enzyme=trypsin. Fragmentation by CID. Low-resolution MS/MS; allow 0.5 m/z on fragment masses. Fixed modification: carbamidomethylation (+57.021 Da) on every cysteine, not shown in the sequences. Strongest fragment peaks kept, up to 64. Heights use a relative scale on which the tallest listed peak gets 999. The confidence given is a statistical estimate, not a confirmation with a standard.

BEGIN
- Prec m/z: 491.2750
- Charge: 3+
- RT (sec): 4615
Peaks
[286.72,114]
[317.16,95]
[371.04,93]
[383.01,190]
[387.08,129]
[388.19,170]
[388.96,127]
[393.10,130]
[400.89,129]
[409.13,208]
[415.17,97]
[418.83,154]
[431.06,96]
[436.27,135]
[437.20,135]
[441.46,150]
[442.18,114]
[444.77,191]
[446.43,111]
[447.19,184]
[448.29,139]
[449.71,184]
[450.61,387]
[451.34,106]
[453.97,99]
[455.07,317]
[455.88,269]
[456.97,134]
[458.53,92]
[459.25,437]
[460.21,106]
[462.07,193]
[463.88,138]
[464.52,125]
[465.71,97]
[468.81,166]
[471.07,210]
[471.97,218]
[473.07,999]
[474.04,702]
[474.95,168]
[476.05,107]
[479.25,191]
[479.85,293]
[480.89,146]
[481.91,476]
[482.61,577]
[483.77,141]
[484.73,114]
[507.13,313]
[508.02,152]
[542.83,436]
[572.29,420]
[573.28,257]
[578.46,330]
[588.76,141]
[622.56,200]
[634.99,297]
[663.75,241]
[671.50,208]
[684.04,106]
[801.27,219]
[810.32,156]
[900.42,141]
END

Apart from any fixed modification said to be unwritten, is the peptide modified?
None.

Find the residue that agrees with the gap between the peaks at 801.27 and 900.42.
The peaks are 99.15 apart, matching valine (V) with residue mass 99.07.

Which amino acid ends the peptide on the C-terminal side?
K = lysine.

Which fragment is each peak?
317.16 = y3, 388.19 = y4, 459.25 = y5, 572.29 = y6, 671.50 = y7, 400.89 = y8++, 415.17 = b5, 801.27 = b9, 900.42 = b10, 450.61 = b10++, 507.13 = b11++, 542.83 = b12++, 578.46 = b13++, 634.99 = b14++, 455.07 = b6-NH3, 460.21 = y5 M+1

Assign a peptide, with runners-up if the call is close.
SGAAQGLSEVLAALGK (firm)

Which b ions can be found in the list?
b5, b9, b10, b11, b12, b13 and b14.

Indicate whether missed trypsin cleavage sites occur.
Zero.

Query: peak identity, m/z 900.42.
You are looking at b10 at m/z 900.42, which corresponds to the first 10 residues (SGAAQGLSEV), charge 1+.